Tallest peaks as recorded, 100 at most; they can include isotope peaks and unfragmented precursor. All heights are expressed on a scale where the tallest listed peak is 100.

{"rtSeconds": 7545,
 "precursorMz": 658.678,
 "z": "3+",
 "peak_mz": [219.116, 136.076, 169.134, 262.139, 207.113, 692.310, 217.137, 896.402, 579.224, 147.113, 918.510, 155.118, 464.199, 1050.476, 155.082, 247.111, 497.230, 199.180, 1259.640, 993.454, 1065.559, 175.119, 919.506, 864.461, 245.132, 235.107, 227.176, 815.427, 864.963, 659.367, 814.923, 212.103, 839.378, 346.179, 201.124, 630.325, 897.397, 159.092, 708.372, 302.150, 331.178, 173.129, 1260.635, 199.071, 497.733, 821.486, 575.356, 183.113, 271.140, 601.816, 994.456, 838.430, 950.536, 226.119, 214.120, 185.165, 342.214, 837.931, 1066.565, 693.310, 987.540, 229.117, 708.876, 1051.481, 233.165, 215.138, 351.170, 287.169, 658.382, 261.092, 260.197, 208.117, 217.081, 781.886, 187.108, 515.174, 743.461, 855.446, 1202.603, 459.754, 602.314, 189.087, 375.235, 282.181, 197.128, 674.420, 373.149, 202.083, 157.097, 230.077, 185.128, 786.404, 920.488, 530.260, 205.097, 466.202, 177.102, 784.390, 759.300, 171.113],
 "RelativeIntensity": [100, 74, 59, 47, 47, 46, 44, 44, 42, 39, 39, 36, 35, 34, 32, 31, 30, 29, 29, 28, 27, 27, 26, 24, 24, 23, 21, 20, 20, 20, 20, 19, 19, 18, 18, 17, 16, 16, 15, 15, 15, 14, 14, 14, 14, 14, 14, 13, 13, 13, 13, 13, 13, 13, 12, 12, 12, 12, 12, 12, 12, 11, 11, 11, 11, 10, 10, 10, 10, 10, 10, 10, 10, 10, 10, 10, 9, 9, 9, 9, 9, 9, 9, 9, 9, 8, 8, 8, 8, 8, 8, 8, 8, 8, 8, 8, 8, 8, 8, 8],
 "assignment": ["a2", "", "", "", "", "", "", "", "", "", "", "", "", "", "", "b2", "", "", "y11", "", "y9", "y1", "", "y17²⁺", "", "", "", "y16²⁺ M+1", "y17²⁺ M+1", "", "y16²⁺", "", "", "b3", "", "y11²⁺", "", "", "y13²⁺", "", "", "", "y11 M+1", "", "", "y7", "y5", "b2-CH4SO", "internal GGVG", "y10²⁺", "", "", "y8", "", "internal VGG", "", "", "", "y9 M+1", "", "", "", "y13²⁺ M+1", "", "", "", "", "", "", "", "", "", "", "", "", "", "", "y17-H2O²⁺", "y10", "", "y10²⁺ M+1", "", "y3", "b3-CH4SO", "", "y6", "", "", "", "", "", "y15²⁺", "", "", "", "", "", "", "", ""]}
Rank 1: M[+15.9949]VVGGVGVGHDEFVSIISR (99%)
Elemental formula: C86H140N24O27S; Monoisotopic mass: 1973.0040 Da; Explained intensity: 28%; Bonds covered: 13 of 18; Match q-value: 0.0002; Source protein: Mitochondrial-processing peptidase subunit alpha (mppa-1, Q95XN2); Species: Caenorhabditis elegans; Measured neutral mass: 1973.012 Da; Stretches of unproven order: M1-V2, G5-V6, G7-V8, S15-I16, I17-S18
Looks chimeric with: LMESDNSFGPGFLDSDDK (3+), giving y1 147.113, b2 245.132, y2 262.139, y4 464.199, y5 579.224, y6 692.310, y7 839.378, y8 896.402, y9 993.454, y10 1050.476

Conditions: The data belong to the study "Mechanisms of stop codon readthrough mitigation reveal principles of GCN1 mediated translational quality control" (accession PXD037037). Organisms in this study: Caenorhabditis elegans and Homo sapiens. The protease used was trypsin. Instrument and fragmentation method: Q Exactive HF, HCD.